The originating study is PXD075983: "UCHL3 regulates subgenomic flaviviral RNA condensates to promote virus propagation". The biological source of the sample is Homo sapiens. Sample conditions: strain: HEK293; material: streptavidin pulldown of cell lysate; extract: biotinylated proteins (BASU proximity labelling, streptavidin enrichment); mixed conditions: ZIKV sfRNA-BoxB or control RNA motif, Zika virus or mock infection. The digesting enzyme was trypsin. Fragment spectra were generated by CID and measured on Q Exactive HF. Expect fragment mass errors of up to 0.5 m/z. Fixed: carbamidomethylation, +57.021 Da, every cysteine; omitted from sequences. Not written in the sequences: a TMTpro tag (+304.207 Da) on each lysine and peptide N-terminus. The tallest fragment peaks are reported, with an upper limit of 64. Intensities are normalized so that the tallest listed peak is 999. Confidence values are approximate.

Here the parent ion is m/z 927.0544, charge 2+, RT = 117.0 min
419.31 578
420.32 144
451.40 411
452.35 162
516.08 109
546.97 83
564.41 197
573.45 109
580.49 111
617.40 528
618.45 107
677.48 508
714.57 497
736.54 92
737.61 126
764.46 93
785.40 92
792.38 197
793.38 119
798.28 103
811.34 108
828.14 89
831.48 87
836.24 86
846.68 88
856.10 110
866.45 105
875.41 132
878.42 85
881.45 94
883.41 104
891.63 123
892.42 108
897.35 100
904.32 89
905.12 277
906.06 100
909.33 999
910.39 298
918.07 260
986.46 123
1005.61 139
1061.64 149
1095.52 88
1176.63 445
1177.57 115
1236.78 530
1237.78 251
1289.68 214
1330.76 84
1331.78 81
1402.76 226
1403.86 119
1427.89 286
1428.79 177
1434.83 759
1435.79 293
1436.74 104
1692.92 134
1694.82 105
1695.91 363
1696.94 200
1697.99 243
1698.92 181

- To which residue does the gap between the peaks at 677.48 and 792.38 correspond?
  With a residue mass of 115.03, aspartate (D) matches the gap of 114.90.

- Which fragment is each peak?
  m/z 419.31: b1
m/z 420.32: b1 13C
m/z 451.40: y1
m/z 452.35: y1 13C
m/z 564.41: y2
m/z 617.40: b3
m/z 618.45: b3 13C
m/z 677.48: y3
m/z 714.57: b4
m/z 785.40: b5
m/z 792.38: y4
m/z 793.38: y4 13C
m/z 918.07: prec-H2O++
m/z 1061.64: b7
m/z 1176.63: b8
m/z 1177.57: b8 13C
m/z 1236.78: y8
m/z 1237.78: y8 13C
m/z 1289.68: b9
m/z 1402.76: b10
m/z 1403.86: b10 13C
m/z 1434.83: y10
m/z 1435.79: y10 13C

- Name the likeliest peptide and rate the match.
  NPTPAYLDLLK
How sure: very high

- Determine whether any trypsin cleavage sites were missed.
  No missed cleavages.

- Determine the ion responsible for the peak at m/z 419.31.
  Ion: b1. m/z: 419.31. Corresponds to the first residue (N), charge 1+.